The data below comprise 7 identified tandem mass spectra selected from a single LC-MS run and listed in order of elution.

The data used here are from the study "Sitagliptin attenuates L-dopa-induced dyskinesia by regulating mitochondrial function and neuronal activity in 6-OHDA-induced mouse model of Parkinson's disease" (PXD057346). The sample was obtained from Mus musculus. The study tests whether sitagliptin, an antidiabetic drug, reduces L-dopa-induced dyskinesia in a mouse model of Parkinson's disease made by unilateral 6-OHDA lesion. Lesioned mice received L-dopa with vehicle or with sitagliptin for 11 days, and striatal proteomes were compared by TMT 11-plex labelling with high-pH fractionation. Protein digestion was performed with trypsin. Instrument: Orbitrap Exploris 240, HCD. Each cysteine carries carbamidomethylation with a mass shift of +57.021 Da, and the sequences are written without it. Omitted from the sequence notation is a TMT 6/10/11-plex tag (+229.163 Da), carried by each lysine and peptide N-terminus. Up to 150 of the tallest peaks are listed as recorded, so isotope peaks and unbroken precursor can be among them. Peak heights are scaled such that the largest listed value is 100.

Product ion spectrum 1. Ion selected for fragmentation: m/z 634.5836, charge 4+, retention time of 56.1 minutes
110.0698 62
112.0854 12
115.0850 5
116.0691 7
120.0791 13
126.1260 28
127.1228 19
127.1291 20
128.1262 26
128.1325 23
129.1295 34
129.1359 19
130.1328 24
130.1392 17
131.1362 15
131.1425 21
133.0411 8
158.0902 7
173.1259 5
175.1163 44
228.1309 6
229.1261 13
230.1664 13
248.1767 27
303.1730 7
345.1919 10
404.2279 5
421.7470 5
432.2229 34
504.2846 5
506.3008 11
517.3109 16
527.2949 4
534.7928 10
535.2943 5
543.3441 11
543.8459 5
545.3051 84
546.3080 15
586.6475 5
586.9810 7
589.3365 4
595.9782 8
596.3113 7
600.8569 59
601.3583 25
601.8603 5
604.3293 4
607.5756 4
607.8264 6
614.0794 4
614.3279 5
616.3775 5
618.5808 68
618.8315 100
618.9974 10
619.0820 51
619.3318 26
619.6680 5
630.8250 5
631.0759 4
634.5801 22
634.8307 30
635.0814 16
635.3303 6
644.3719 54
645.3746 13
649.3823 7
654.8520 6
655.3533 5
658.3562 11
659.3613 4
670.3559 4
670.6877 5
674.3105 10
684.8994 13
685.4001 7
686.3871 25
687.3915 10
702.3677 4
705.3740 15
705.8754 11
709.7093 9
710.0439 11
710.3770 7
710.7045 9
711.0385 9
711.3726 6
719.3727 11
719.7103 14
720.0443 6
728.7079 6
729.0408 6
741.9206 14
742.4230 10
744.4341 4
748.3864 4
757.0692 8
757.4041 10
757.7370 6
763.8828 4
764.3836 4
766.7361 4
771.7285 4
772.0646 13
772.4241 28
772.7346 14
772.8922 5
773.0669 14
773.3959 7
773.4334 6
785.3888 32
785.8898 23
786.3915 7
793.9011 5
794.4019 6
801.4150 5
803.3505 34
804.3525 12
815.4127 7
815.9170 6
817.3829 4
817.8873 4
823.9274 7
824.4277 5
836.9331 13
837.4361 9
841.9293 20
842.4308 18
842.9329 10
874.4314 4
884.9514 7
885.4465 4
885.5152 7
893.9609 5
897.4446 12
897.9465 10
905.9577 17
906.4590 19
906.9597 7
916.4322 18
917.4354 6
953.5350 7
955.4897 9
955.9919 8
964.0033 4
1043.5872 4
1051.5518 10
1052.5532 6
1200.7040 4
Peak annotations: 112.0854 = imm(R-NH3), 120.0791 = imm(F), 126.1260 = reporter, 127.1228 = reporter, 127.1291 = reporter, 128.1262 = reporter, 128.1325 = reporter, 129.1295 = reporter, 129.1359 = reporter, 130.1328 = reporter, 130.1392 = reporter, 131.1362 = reporter, 131.1425 = reporter, 133.0411 = imm(C(cam)), 158.0902 = y1-NH3, 175.1163 = y1, 230.1664 = cleaved tag, 345.1919 = b1, 404.2279 = a2, 432.2229 = b2, 506.3008 = y4, 517.3109 = a3, 527.2949 = b3-H2O, 545.3051 = b3, 546.3080 = b3 isotope, 589.3365 = y5-CH4SO, 595.9782 = b13+++, 596.3113 = b13+++ isotope, 616.3775 = a4, 618.5808 = p-CH4SO++++, 618.8315 = p-CH4SO++++ isotope, 619.0820 = p-CH4SO++++ 2nd isotope, 619.3318 = p-CH4SO++++ 3rd isotope, 634.5801 = p++++, 634.8307 = p++++ isotope, 635.0814 = p++++ 2nd isotope, 635.3303 = p++++ 3rd isotope, 644.3719 = b4, 645.3746 = b4 isotope, 686.3871 = y6-CH4SO, 687.3915 = y6-CH4SO isotope, 702.3677 = b10++, 744.4341 = a5, 772.4241 = b5, 815.4127 = b12++, 815.9170 = b12++ isotope, 817.3829 = y13-NH3++, 817.8873 = y13-NH3++ isotope, 884.9514 = b13-NH3++, 885.4465 = b13-NH3++ isotope, 885.5152 = b6
Proposed peptide: DSIVQLCTTRPERPM[Oxidation]AFLR
Confidence: very high
Bond coverage: 11 of 18 | Measured neutral mass: 2534.305 Da

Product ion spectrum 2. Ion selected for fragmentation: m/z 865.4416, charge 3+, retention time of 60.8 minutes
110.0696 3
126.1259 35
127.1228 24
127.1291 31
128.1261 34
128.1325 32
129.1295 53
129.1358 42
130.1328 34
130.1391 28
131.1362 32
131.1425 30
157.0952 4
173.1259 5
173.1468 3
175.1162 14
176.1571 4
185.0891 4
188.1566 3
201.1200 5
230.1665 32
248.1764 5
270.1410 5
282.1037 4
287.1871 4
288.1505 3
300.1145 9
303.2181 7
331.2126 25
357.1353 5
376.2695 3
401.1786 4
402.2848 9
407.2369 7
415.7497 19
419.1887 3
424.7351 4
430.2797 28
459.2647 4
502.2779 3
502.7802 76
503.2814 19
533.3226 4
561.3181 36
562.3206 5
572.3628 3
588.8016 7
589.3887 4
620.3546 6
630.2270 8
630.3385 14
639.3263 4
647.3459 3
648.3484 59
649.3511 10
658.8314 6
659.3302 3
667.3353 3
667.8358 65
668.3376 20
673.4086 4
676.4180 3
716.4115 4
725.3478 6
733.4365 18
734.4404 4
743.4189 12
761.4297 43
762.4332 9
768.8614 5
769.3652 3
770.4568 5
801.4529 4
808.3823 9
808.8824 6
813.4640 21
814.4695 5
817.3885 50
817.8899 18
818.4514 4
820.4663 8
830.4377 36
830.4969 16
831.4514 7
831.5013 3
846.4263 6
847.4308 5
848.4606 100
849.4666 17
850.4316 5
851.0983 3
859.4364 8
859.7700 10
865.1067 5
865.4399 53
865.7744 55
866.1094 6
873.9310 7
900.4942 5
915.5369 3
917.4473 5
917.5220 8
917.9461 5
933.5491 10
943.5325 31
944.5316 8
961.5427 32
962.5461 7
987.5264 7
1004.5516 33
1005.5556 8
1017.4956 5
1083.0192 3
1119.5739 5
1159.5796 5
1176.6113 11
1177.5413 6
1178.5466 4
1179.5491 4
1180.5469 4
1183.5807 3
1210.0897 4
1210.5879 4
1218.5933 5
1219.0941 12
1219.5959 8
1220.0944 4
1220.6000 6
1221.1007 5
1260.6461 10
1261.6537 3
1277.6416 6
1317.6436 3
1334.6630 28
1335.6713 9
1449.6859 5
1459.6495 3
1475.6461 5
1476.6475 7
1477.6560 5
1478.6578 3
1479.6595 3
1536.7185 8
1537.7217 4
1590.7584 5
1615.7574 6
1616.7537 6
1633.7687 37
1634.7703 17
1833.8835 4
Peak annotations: 126.1259 = reporter, 127.1228 = reporter, 127.1291 = reporter, 128.1261 = reporter, 128.1325 = reporter, 129.1295 = reporter, 129.1358 = reporter, 130.1328 = reporter, 130.1391 = reporter, 131.1362 = reporter, 131.1425 = reporter, 157.0952 = internal PS-CO, 173.1259 = internal SL-CO, 175.1162 = y1, 185.0891 = internal PS, 201.1200 = internal SL, 230.1665 = cleaved tag, 270.1410 = internal SLS-H2O, 282.1037 = internal PSD-H2O, 288.1505 = internal SLS, 300.1145 = internal PSD, 303.2181 = a1, 331.2126 = b1, 357.1353 = internal PSDG, 402.2848 = a2, 407.2369 = y6-NH3++, 415.7497 = y6++, 419.1887 = internal MSLS, 430.2797 = b2, 459.2647 = y7++, 502.7802 = y8++, 503.2814 = y8++ isotope, 533.3226 = a3, 561.3181 = b3, 562.3206 = b3 isotope, 572.3628 = y3-NH3, 588.8016 = y10++, 589.3887 = y3, 620.3546 = a4, 630.3385 = b4-H2O, 639.3263 = y11++, 648.3484 = b4, 649.3511 = b4 isotope, 658.8314 = y12-H2O++, 659.3302 = y12-H2O++ isotope, 667.8358 = y12++, 668.3376 = y12++ isotope, 676.4180 = y4, 716.4115 = y5-NH3, 725.3478 = y13++, 733.4365 = y5, 734.4404 = y5 isotope, 743.4189 = b5-H2O, 761.4297 = b5, 762.4332 = b5 isotope, 768.8614 = y14++, 769.3652 = y14++ isotope, 808.3823 = y15-H2O++, 808.8824 = y15-H2O++ isotope, 813.4640 = y6-NH3, 814.4695 = y6-NH3 isotope, 817.3885 = y15++, 817.8899 = y15++ isotope, 820.4663 = a6, 830.4969 = y6, 831.5013 = y6 isotope, 848.4606 = b6, 849.4666 = b6 isotope, 859.4364 = p-H2O+++, 859.7700 = p-H2O+++ isotope, 865.4399 = p+++, 865.7744 = p+++ isotope, 866.1094 = p+++ 2nd isotope, 873.9310 = y16++, 900.4942 = y7-NH3, 917.4473 = y17++, 917.5220 = y7, 917.9461 = y17++ isotope, 933.5491 = a7, 943.5325 = b7-H2O, 944.5316 = b7-H2O isotope, 961.5427 = b7, 962.5461 = b7 isotope, 987.5264 = y8-NH3, 1004.5516 = y8, 1005.5556 = y8 isotope, 1017.4956 = y19++, 1083.0192 = y20++, 1119.5739 = y9, 1159.5796 = y10-NH3, 1260.6461 = b10, 1261.6537 = b10 isotope, 1277.6416 = y11, 1317.6436 = y12-NH3, 1334.6630 = y12, 1335.6713 = y12 isotope, 1449.6859 = y13, 1536.7185 = y14, 1537.7217 = y14 isotope, 1590.7584 = b14, 1615.7574 = y15-H2O, 1616.7537 = y15-H2O isotope, 1633.7687 = y15, 1634.7703 = y15 isotope, 1833.8835 = y17
Proposed peptide: TVMSLSLPSDGTGDSSPGSGKR
Confidence: very high
Bond coverage: 20 of 21 | Measured neutral mass: 2593.303 Da

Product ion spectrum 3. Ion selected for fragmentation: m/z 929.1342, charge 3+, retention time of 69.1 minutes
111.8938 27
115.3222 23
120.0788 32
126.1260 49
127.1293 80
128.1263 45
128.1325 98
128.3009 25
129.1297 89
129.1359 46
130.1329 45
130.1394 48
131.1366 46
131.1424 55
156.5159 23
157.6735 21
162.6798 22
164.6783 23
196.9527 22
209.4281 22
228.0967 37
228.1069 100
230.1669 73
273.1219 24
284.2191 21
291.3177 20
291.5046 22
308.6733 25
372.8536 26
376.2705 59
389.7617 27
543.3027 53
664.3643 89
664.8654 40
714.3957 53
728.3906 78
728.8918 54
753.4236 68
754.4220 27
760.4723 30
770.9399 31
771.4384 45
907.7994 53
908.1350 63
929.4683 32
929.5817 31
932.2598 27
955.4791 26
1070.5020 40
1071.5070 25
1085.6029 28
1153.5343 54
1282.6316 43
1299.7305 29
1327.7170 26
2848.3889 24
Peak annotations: 120.0788 = imm(F), 126.1260 = reporter, 127.1293 = reporter, 128.1263 = reporter, 128.1325 = reporter, 129.1297 = reporter, 129.1359 = reporter, 130.1329 = reporter, 130.1394 = reporter, 131.1366 = reporter, 131.1424 = reporter, 230.1669 = cleaved tag, 376.2705 = y1, 543.3027 = b8++, 664.3643 = b10++, 664.8654 = b10++ isotope, 728.3906 = b11++, 728.8918 = b11++ isotope, 753.4236 = y4, 754.4220 = y4 isotope, 771.4384 = b5-NH3, 907.7994 = p-CH4SO+++, 908.1350 = p-CH4SO+++ isotope, 955.4791 = y6, 1070.5020 = y7, 1071.5070 = y7 isotope, 1085.6029 = b8, 1153.5343 = y8-CH4SO, 1299.7305 = a10, 1327.7170 = b10
Proposed peptide: TTTRVPAELEQIM[Oxidation]DSDTFEK
Confidence: high
Bond coverage: 7 of 19 | Measured neutral mass: 2784.381 Da

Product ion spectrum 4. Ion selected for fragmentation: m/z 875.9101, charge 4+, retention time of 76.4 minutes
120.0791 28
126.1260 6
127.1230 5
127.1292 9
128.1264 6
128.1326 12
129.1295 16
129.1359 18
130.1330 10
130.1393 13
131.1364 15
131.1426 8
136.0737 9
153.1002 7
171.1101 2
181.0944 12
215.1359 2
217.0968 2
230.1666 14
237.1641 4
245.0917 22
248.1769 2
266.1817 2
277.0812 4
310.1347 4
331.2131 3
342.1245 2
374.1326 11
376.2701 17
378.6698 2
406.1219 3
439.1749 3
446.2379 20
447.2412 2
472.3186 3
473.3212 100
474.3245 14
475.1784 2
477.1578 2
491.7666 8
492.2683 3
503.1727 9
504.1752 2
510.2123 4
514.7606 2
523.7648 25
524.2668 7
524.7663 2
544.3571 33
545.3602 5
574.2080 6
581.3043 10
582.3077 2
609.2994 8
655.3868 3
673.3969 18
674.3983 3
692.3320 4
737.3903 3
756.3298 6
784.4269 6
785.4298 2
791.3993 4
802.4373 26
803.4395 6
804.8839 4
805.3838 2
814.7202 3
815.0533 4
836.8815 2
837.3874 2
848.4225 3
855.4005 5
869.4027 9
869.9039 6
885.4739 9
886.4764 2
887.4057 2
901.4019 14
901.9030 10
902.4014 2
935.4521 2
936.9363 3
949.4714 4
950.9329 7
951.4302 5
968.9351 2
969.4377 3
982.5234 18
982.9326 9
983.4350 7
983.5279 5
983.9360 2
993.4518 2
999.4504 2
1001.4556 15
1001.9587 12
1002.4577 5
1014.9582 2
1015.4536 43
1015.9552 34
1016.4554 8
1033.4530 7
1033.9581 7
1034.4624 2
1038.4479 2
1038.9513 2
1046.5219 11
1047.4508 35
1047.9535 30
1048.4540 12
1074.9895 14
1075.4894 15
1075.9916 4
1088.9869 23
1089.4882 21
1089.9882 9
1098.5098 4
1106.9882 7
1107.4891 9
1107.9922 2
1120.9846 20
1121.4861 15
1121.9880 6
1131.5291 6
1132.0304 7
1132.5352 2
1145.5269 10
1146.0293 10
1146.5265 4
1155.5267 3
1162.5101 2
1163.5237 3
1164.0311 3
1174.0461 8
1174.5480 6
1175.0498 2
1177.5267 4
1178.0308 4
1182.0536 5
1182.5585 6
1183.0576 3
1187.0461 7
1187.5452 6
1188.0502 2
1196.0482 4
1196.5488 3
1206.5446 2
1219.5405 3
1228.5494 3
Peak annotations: 120.0791 = imm(F), 126.1260 = reporter, 127.1230 = reporter, 127.1292 = reporter, 128.1264 = reporter, 128.1326 = reporter, 129.1295 = reporter, 129.1359 = reporter, 130.1330 = reporter, 130.1393 = reporter, 131.1364 = reporter, 131.1426 = reporter, 136.0737 = imm(Y), 215.1359 = internal LT, 217.0968 = internal PM[Oxidation]-CO, 230.1666 = cleaved tag, 237.1641 = y2++, 245.0917 = internal PM[Oxidation], 277.0812 = internal M[Oxidation]E, 331.2131 = b1, 374.1326 = internal PM[Oxidation]E, 376.2701 = y1, 406.1219 = internal M[Oxidation]EE, 446.2379 = b2, 447.2412 = b2 isotope, 473.3212 = y2, 474.3245 = y2 isotope, 475.1784 = internal TPM[Oxidation]E, 477.1578 = internal M[Oxidation]EEA, 491.7666 = y7-CH4SO++, 492.2683 = y7-CH4SO++ isotope, 503.1727 = internal PM[Oxidation]EE, 504.1752 = internal PM[Oxidation]EE isotope, 514.7606 = y7-H2O++, 523.7648 = y7++, 524.2668 = y7++ isotope, 524.7663 = y7++ 2nd isotope, 544.3571 = y3, 545.3602 = y3 isotope, 574.2080 = internal PM[Oxidation]EEA, 581.3043 = a3, 582.3077 = a3 isotope, 609.2994 = b3, 655.3868 = y4-H2O, 673.3969 = y4, 674.3983 = y4 isotope, 692.3320 = b4-CH4SO, 756.3298 = b4, 784.4269 = y5-H2O, 785.4298 = y5-H2O isotope, 791.3993 = b5-CH4SO, 802.4373 = y5, 803.4395 = y5 isotope, 836.8815 = b13++, 837.3874 = b13++ isotope, 848.4225 = b6-CH4SO, 855.4005 = b5, 885.4739 = y6-CH4SO, 886.4764 = y6-CH4SO isotope, 901.4019 = b14++, 901.9030 = b14++ isotope, 902.4014 = b14++ 2nd isotope, 935.4521 = b7-CH4SO, 949.4714 = y6, 982.5234 = y7-CH4SO, 982.9326 = b15++, 983.4350 = b15++ isotope, 983.5279 = y7-CH4SO isotope, 983.9360 = b15++ 2nd isotope, 999.4504 = b7, 1038.4479 = b16-H2O++, 1038.9513 = b16-H2O++ isotope, 1046.5219 = y7, 1047.4508 = b16++, 1047.9535 = b16++ isotope, 1048.4540 = b16++ 2nd isotope, 1098.5098 = b8-CH4SO, 1120.9846 = b17++, 1121.4861 = b17++ isotope, 1121.9880 = b17++ 2nd isotope, 1155.5267 = b9-CH4SO, 1162.5101 = b8, 1163.5237 = b8 isotope, 1177.5267 = b18++, 1178.0308 = b18++ isotope, 1219.5405 = b9
Proposed peptide: TDYM[Oxidation]VGSYGPRAEEYEFLTPM[Oxidation]EEAPK
Confidence: very high
Bond coverage: 21 of 25 | Measured neutral mass: 3499.611 Da

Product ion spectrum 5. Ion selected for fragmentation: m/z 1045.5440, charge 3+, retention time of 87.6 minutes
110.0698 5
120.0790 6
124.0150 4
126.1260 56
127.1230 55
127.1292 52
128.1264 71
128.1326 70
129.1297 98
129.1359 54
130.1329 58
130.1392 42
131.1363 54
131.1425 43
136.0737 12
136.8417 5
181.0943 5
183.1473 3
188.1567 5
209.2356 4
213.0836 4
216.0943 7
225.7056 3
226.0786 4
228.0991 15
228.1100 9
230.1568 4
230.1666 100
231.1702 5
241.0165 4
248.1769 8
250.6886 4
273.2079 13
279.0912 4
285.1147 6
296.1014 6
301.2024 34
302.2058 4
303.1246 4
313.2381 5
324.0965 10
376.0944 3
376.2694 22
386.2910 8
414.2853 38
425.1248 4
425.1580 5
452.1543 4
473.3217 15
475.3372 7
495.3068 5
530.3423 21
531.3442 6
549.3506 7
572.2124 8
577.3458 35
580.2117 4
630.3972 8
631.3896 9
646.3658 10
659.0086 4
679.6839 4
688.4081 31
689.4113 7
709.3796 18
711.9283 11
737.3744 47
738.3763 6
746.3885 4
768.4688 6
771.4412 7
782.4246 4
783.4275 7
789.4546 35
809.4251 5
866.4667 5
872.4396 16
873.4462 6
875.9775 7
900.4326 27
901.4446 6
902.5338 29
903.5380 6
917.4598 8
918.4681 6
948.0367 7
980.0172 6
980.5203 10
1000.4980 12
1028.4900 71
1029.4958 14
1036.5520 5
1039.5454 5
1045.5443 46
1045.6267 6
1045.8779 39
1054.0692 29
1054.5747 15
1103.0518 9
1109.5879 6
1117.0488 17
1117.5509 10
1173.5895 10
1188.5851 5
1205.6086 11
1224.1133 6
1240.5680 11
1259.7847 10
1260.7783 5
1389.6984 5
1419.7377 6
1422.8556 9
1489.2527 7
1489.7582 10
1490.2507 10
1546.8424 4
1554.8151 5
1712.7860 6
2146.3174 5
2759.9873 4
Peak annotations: 126.1260 = reporter, 127.1230 = reporter, 127.1292 = reporter, 128.1264 = reporter, 128.1326 = reporter, 129.1297 = reporter, 129.1359 = reporter, 130.1329 = reporter, 130.1392 = reporter, 131.1363 = reporter, 131.1425 = reporter, 136.0737 = imm(Y), 213.0836 = internal PD, 216.0943 = internal GTG, 230.1666 = cleaved tag, 231.1702 = cleaved tag isotope, 273.2079 = a1, 296.1014 = internal YC-CO, 301.2024 = b1, 302.2058 = b1 isotope, 324.0965 = internal YC, 376.2694 = y1, 386.2910 = a2, 414.2853 = b2, 452.1543 = internal CYQ, 473.3217 = y2, 530.3423 = y3, 531.3442 = y3 isotope, 549.3506 = a3, 572.2124 = internal PDTEE, 577.3458 = b3, 630.3972 = y8++, 631.3896 = y4, 688.4081 = y5, 689.4113 = y5 isotope, 709.3796 = a4, 711.9283 = y9++, 737.3744 = b4, 738.3763 = b4 isotope, 768.4688 = y10++, 771.4412 = y6-H2O, 789.4546 = y6, 872.4396 = a5, 873.4462 = a5 isotope, 900.4326 = b5, 902.5338 = y7, 903.5380 = y7 isotope, 948.0367 = y13++, 1000.4980 = a6, 1028.4900 = b6, 1029.4958 = b6 isotope, 1039.5454 = p-H2O+++, 1045.5443 = p+++, 1045.8779 = p+++ isotope, 1054.0692 = y15++, 1054.5747 = y15++ isotope, 1109.5879 = y16-NH3++, 1117.0488 = b14++, 1117.5509 = b14++ isotope, 1173.5895 = b15++, 1224.1133 = b16++, 1240.5680 = b8, 1259.7847 = y8, 1260.7783 = y8 isotope, 1422.8556 = y9, 1712.7860 = b12
Proposed peptide: ALYCYQPDTEEIYKLTGTGPK
Confidence: very high
Bond coverage: 17 of 20 | Measured neutral mass: 3133.610 Da

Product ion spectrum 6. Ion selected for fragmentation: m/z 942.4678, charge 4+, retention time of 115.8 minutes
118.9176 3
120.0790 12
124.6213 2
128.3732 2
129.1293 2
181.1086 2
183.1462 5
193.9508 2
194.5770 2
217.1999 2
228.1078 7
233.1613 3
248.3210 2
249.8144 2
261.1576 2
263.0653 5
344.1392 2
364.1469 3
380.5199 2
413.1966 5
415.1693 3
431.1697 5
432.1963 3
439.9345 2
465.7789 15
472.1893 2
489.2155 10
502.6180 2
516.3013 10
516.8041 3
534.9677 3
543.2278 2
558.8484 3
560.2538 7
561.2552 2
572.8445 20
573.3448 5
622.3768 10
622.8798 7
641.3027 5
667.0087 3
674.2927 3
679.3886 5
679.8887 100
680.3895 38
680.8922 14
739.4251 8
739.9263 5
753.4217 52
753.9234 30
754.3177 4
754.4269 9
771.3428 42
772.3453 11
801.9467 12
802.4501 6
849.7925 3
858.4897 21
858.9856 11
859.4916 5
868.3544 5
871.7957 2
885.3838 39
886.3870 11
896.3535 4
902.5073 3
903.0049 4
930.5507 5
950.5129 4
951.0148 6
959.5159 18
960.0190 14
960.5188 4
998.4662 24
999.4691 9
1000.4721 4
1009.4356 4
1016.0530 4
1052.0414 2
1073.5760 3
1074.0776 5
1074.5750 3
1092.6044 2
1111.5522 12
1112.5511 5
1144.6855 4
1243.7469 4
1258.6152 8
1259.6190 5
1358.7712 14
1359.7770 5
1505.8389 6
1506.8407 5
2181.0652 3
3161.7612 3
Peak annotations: 120.0790 = imm(F), 129.1293 = reporter, 233.1613 = internal FL-CO, 261.1576 = internal FL, 263.0653 = internal DM[Oxidation], 344.1392 = internal DLD, 364.1469 = internal SEF, 413.1966 = internal PISD, 415.1693 = y3-NH3, 431.1697 = internal SDLD, 432.1963 = y3, 465.7789 = b4++, 472.1893 = y4-NH3, 489.2155 = y4, 516.3013 = b5++, 516.8041 = b5++ isotope, 543.2278 = y5-NH3, 560.2538 = y5, 561.2552 = y5 isotope, 572.8445 = b6++, 573.3448 = b6++ isotope, 622.3768 = b7++, 622.8798 = b7++ isotope, 641.3027 = internal PISDLD, 674.2927 = y6, 679.8887 = b8++, 680.3895 = b8++ isotope, 680.8922 = b8++ 2nd isotope, 753.4217 = b9++, 753.9234 = b9++ isotope, 754.3177 = y7-NH3, 754.4269 = b9++ 2nd isotope, 771.3428 = y7, 772.3453 = y7 isotope, 801.9467 = b10++, 802.4501 = b10++ isotope, 858.4897 = b11++, 858.9856 = b11++ isotope, 859.4916 = b11++ 2nd isotope, 868.3544 = y8-NH3, 885.3838 = y8, 886.3870 = y8 isotope, 930.5507 = b4, 950.5129 = b13-H2O++, 951.0148 = b13-H2O++ isotope, 959.5159 = b13++, 960.0190 = b13++ isotope, 960.5188 = b13++ 2nd isotope, 998.4662 = y9, 999.4691 = y9 isotope, 1000.4721 = y9 2nd isotope, 1016.0530 = b14++, 1073.5760 = b15++, 1074.0776 = b15++ isotope, 1074.5750 = b15++ 2nd isotope, 1111.5522 = y10, 1112.5511 = y10 isotope, 1144.6855 = b6, 1243.7469 = b7, 1258.6152 = y11, 1259.6190 = y11 isotope, 1358.7712 = b8, 1359.7770 = b8 isotope, 1505.8389 = b9, 1506.8407 = b9 isotope
Proposed peptide: DKLDTLVDFPISDLDM[Oxidation]SEFLINPNAGPCR
Confidence: very high
Bond coverage: 20 of 28 | Measured neutral mass: 3765.842 Da

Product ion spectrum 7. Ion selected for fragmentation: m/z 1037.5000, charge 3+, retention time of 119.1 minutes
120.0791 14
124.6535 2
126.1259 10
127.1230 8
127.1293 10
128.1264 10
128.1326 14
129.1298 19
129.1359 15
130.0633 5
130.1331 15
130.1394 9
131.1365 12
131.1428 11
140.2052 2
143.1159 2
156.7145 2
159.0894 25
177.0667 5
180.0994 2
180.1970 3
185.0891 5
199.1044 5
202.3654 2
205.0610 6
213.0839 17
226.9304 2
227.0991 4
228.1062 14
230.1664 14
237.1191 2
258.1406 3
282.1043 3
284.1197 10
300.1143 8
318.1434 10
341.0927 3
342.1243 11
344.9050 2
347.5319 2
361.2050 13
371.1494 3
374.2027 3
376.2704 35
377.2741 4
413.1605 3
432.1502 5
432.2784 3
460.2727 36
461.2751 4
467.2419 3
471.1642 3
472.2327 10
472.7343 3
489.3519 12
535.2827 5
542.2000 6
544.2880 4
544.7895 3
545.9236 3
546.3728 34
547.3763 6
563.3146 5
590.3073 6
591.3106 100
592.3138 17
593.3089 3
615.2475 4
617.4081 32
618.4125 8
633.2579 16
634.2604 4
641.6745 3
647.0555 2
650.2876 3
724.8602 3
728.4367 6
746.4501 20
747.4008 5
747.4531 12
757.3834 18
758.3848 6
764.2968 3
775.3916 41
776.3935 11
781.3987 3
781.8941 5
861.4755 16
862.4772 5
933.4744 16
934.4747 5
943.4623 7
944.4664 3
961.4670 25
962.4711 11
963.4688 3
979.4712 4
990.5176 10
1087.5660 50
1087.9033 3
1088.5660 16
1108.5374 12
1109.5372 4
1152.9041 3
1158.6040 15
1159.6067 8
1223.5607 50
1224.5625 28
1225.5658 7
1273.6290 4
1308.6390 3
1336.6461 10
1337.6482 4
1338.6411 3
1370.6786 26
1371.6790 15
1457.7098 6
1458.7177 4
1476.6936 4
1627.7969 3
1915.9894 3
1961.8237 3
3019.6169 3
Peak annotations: 120.0791 = imm(F), 126.1259 = reporter, 127.1230 = reporter, 127.1293 = reporter, 128.1264 = reporter, 128.1326 = reporter, 129.1298 = reporter, 129.1359 = reporter, 130.1331 = reporter, 130.1394 = reporter, 131.1365 = reporter, 131.1428 = reporter, 159.0894 = imm(W), 177.0667 = internal M[Oxidation]G-CO, 185.0891 = internal PS, 199.1044 = internal PE-CO, 205.0610 = internal M[Oxidation]G, 213.0839 = internal PD, 227.0991 = internal PE, 230.1664 = cleaved tag, 258.1406 = internal GLS, 282.1043 = internal SPD-H2O, 284.1197 = internal PDA, 300.1143 = internal SPD, 318.1434 = internal LM[Oxidation]G, 342.1243 = internal PED, 361.2050 = b1, 371.1494 = internal SPDA, 376.2704 = y1, 377.2741 = y1 isotope, 413.1605 = internal DAPE, 432.2784 = a2, 460.2727 = b2, 461.2751 = b2 isotope, 471.1642 = internal PEDE, 489.3519 = y2, 535.2827 = y8-H2O++, 542.2000 = internal PEDEA, 544.2880 = y8++, 544.7895 = y8++ isotope, 546.3728 = y3, 547.3763 = y3 isotope, 563.3146 = a3, 591.3106 = b3, 592.3138 = b3 isotope, 617.4081 = y4, 618.4125 = y4 isotope, 633.2579 = internal PSWFD, 634.2604 = internal PSWFD isotope, 728.4367 = y5-H2O, 746.4501 = y5, 747.4008 = a5, 747.4531 = y5 isotope, 757.3834 = b5-H2O, 758.3848 = b5-H2O isotope, 775.3916 = b5, 776.3935 = b5 isotope, 861.4755 = y6, 862.4772 = y6 isotope, 933.4744 = a6, 934.4747 = a6 isotope, 943.4623 = b6-H2O, 944.4664 = b6-H2O isotope, 961.4670 = b6, 962.4711 = b6 isotope, 963.4688 = b6 2nd isotope, 990.5176 = y7, 1087.5660 = y8, 1088.5660 = y8 isotope, 1108.5374 = b7, 1109.5372 = b7 isotope, 1158.6040 = y9, 1159.6067 = y9 isotope, 1223.5607 = b8, 1224.5625 = b8 isotope, 1225.5658 = b8 2nd isotope, 1273.6290 = y10, 1336.6461 = b9, 1337.6482 = b9 isotope, 1338.6411 = b9 2nd isotope, 1370.6786 = y11, 1371.6790 = y11 isotope, 1457.7098 = y12, 1458.7177 = y12 isotope, 1476.6936 = b11-CH4SO
Proposed peptide: MVMPSWFDLM[Oxidation]GLSPDAPEDEAGIK
Confidence: very high
Bond coverage: 20 of 23 | Measured neutral mass: 3109.478 Da